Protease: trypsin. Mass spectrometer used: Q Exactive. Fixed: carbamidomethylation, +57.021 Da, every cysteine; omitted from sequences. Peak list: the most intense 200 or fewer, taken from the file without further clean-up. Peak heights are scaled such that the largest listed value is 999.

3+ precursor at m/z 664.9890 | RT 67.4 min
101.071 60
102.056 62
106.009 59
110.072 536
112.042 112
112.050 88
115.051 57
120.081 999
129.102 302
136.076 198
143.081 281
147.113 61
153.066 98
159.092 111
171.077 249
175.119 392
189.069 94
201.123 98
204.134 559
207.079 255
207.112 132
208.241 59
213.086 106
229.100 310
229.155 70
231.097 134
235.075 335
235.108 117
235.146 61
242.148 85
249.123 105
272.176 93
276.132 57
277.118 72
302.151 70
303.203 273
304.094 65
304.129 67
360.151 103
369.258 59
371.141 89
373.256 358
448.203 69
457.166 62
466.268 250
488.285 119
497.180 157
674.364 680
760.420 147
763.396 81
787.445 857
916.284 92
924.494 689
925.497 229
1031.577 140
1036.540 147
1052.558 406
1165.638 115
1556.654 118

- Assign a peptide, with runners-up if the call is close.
  1) M(+15.99)SSFETEIQHLWDVVR - very high, 99%

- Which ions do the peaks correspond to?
  101.071 imm Q, 102.056 imm E, 110.072 imm H, 120.081 imm F, 159.092 imm W, 171.077 b2-CH4SO, 175.119 y1, 207.079 a2, 207.112 internal SF-CO, 213.086 internal ET-H2O, 231.097 internal ET, 235.075 b2, 235.108 internal SF, 242.148 internal IQ, 249.123 internal FE-CO, 277.118 internal FE, 304.094 b3-H2O, 373.256 y3, 488.285 y4, 674.364 y5, 787.445 y6, 924.494 y7, 925.497 y7 13C, 1052.558 y8, 1165.638 y9

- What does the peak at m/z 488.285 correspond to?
  The signal at m/z 488.285 is annotated y4: the last 4 residues (DVVR), charge 1+.

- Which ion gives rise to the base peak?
  The peak at m/z 120.081 is imm F: the immonium ion of phenylalanine.

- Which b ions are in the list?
  b2.